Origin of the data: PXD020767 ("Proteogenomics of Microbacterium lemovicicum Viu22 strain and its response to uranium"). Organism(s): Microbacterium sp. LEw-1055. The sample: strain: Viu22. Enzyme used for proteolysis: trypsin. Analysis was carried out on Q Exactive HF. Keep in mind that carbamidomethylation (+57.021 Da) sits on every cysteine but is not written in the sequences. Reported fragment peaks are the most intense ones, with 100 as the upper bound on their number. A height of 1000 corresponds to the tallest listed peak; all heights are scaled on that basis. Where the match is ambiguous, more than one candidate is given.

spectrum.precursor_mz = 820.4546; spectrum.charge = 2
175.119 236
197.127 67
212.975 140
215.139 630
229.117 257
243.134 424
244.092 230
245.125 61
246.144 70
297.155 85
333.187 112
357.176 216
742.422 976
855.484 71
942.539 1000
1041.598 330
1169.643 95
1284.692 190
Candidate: ELLDQVSLPQALASR (confident)
Modified residues: none; Formula: C71H122N20O24; Explained intensity: 91%; Bond coverage: 7 of 14; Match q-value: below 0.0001; Order not fixed by the main ion series: E1-L2, D4-Q5, S7-L8, P9-L12, A13-S14
Fragment ions:
m/z 175.119: y(1)
m/z 333.187: y(3)
m/z 742.422: y(7)
m/z 942.539: y(9)
m/z 1041.598: y(10)
m/z 1284.692: y(12)
m/z 243.134: b(2)
m/z 245.125: y(2)-NH3
m/z 215.139: a(2)
m/z 229.117: LD internal
m/z 244.092: DQ internal
m/z 297.155: PQA internal
m/z 357.176: LDQ internal